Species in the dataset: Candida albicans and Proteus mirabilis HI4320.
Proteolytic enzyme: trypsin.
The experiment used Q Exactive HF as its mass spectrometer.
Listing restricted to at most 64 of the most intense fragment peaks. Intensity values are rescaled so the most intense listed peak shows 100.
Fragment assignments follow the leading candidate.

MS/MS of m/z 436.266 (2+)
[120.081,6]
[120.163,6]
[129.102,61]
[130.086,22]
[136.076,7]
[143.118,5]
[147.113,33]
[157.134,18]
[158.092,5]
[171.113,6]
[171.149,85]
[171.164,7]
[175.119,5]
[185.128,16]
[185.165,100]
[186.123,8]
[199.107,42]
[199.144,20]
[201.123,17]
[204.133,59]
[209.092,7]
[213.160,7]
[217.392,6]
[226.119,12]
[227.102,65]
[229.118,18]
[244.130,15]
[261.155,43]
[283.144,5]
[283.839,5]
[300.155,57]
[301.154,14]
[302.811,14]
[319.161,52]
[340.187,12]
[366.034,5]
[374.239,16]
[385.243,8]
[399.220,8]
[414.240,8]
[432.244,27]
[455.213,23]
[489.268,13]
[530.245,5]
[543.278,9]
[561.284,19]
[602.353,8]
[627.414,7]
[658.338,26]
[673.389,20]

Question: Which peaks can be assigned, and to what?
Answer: 147.113 is y1 +K, 261.155 is y2 +N, 374.239 is y3 +I, 489.268 is y4 +D, 602.353 is y5 +L, 673.389 is y6 +A, 199.144 is b2 +VV, 129.102 is y1-H2O, 130.086 is y1-NH3, 244.130 is y2-NH3, 171.149 is a2, 300.155 is internal-ALD

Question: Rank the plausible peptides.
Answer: VVALDINK (confidence 99%)

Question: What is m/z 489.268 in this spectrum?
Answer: For m/z 489.268, the assignment is y4: the last 4 residues (DINK), charge 1+.

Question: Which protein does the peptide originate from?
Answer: UDP-glucose 6-dehydrogenase (ugd, B4F145, Proteus mirabilis), residues 25 to 32.

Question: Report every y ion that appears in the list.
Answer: y1, y2, y3, y4, y5 and y6.

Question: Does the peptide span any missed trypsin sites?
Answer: Count: 0.